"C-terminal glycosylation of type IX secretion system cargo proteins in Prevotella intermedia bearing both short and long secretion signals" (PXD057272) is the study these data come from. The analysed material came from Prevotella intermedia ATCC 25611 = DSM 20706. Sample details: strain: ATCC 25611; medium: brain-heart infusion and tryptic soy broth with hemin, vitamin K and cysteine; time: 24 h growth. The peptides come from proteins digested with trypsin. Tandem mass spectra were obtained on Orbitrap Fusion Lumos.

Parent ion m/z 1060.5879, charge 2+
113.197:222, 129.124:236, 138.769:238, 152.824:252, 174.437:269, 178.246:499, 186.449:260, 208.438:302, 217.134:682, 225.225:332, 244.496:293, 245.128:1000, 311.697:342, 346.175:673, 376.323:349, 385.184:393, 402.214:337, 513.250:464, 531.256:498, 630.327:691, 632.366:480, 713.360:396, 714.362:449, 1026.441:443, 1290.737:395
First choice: (+26.02)-AFTGQVTVLTM(+15.99)LALTLAEAK, probability 0.40
Peak labels:
113.197:222 unassigned, 129.124:236 unassigned, 138.769:238 unassigned, 152.824:252 unassigned, 174.437:269 unassigned, 178.246:499 unassigned, 186.449:260 unassigned, 208.438:302 unassigned, 217.134:682 a2+, 225.225:332 unassigned, 244.496:293 unassigned, 245.128:1000 b2+, 311.697:342 unassigned, 346.175:673 b3+, 376.323:349 unassigned, 385.184:393 b4-H2O+, 402.214:337 unassigned, 513.250:464 b5-H2O+, 531.256:498 b5+, 630.327:691 b6+, 632.366:480 y6+, 713.360:396 b7-H2O+, 714.362:449 unassigned, 1026.441:443 unassigned, 1290.737:395 y12+